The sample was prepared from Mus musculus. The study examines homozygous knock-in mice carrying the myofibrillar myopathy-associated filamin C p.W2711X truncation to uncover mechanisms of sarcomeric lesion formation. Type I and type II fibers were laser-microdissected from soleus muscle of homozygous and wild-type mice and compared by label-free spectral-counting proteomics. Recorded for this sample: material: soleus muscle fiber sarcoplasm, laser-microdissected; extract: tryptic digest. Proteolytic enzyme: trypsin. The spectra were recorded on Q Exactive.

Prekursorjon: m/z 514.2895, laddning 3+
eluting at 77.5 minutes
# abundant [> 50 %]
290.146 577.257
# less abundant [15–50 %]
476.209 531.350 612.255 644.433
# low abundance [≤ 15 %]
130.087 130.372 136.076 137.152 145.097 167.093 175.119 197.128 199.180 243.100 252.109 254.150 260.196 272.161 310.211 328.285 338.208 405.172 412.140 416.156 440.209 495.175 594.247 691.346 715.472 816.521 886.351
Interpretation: (+57.02)-HGC(+57.02)TVLTALGTILK (60%); alternatively H(+57.02)GC(+57.02)TVLTALGTILK (15%)
Same sequence; the site is what is uncertain.
Neutral mass: 1539.847 Da
Fragment ions under the best match: [(130.087, "y1-NH3"), (167.093, "a1"), (252.109, "b2"), (254.150, "internal LGT-H2O"), (260.196, "y2"), (272.161, "internal LGT"), (412.140, "b3"), (440.209, "b8-H2O^2+"), (495.175, "b4-H2O"), (531.350, "y5"), (594.247, "b5-H2O"), (612.255, "b5"), (644.433, "y6"), (715.472, "y7"), (816.521, "y8")]